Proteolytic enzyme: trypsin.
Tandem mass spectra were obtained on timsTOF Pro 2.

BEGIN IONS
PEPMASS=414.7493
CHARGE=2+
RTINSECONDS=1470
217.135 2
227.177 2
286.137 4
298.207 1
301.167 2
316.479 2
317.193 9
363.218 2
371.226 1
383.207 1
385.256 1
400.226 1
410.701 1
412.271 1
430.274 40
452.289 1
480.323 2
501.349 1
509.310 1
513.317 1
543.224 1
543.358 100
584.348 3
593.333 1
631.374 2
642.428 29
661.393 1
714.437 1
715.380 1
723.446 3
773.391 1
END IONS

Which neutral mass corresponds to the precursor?
827.484 Da, which is the difference m/z − 1.00728 multiplied by 2.

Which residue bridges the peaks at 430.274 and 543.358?
The residue mass of leucine or isoleucine (L/I) is 113.084, which matches the gap of 113.084.

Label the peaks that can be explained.
317.19 y3 +AAR
430.27 y4 +I
543.36 y5 +L
642.43 y6 +V
286.14 b3 +DAV

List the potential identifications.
{"DAVLIAAR": "98%"}

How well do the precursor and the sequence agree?
The m/z calculates to 414.7505, so the error is -3.0 ppm.

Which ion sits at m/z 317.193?
Peak at m/z 317.193, assigned y3: the last 3 residues (AAR), charge 1+.

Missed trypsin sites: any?
It has none.

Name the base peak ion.
You are looking at y5 at m/z 543.358, which corresponds to the last 5 residues (LIAAR), charge 1+.